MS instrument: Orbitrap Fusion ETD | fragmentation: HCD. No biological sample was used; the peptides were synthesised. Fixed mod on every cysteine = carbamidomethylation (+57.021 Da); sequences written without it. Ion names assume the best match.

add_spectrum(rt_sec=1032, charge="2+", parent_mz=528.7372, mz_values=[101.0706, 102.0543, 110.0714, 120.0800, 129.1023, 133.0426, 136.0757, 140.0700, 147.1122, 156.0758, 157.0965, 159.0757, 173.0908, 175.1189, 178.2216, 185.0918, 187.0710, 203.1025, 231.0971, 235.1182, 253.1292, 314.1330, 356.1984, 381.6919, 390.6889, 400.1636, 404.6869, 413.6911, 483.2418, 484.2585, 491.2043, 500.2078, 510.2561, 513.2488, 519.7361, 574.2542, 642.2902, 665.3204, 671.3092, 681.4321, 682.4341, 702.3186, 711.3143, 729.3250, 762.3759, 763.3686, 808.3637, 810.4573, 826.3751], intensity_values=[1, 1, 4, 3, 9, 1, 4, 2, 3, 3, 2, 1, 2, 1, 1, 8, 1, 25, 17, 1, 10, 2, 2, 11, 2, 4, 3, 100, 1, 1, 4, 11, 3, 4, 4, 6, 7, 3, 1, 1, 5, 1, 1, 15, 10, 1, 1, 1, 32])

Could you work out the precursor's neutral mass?
The calculation (m/z − 1.00728) × 2 returns 1055.460 Da.

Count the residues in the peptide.
It contains 9 residues.

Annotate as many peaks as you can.
156.0758: y1, 253.1292: y2, 400.1636: y3, 513.2488: y4, 642.2902: y5, 729.3250: y6, 826.3751: y7, 413.6911: y7^2, 231.0971: b2, 235.1182: y2-H2O, 665.3204: y6-CH4SO, 711.3143: y6-H2O, 762.3759: y7-CH4SO, 808.3637: y7-H2O, 381.6919: y7-CH4SO^2, 404.6869: y7-H2O^2, 203.1025: a2, 519.7361: p-H2O^2, 157.0965: internal-PS-CO, 185.0918: internal-PS, 314.1330: internal-EPS, 574.2542: internal-PSEIM(ox), 671.3092: internal-PSEIM(ox)P, 102.0543: immonium E, 110.0714: immonium H, 763.3686: y7-CH4SO+i

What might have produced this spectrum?
TEPSEIM(ox)PH
How sure: secure
Alternatives: n/a

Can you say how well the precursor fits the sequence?
m/z (calc) = 528.7370; error = +0.5 ppm.